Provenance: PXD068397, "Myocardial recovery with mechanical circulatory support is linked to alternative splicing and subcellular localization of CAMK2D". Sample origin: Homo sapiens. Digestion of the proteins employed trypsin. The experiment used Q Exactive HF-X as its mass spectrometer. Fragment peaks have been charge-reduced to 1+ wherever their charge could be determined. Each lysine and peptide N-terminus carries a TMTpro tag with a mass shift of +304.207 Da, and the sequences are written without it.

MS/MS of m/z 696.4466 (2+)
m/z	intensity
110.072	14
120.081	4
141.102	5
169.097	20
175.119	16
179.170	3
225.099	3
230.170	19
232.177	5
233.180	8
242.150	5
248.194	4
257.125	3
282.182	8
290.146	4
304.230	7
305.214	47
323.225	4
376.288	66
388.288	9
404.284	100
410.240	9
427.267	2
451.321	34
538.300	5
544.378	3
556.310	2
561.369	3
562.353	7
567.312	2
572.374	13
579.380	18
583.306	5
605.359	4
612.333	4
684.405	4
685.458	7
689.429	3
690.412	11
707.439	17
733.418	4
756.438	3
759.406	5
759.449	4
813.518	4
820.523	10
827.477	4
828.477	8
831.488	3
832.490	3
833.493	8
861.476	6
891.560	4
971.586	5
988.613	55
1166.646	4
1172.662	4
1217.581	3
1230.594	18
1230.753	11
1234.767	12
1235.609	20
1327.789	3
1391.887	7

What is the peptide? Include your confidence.
VPAIQQK (high, 99%)

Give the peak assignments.
b1 = 404.284, a1 = 376.288, y6 = 988.613, whole tag = 305.214, y1 = 451.321, internal PA = 169.097, y2 = 579.380, y3 = 707.439, b3 = 572.374, y3-NH3 = 690.412, y4 = 820.523, internal PAIQ = 410.240, internal PAI = 282.182, precursor = 1391.887, b4 = 685.458, y2-NH3 = 562.353, internal PA-CO = 141.102, y6-NH3 = 971.586, internal PAIQQ = 538.300, internal IQ = 242.150, y5 = 891.560, b5 = 813.518, y2-H2O = 561.369, internal QQ = 257.125, y3-H2O = 689.429, a3 = 544.378

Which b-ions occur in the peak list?
b1, b3, b4 and b5.

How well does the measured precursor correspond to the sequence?
Calculation gives m/z 696.4469, hence an error of -0.5 ppm.